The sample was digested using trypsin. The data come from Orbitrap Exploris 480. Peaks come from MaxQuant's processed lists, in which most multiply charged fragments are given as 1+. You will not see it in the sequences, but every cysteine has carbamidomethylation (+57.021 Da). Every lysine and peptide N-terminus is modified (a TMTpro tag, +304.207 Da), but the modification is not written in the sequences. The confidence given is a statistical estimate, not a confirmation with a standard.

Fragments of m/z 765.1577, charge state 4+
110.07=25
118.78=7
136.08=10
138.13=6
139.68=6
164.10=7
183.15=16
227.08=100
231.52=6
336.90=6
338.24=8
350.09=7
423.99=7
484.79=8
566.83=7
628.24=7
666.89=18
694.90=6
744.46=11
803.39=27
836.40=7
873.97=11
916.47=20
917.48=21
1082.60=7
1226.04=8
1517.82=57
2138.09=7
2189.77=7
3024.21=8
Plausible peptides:
  LIGATAHYVTADLDEGPIIEQEIER | 0.60
Annotation:
- 803.39: y6
- 916.47: y7
- 484.79: b7++
- 1517.82: b12
- 110.07: imm. H
- 136.08: imm. Y
- 917.48: y7 isotope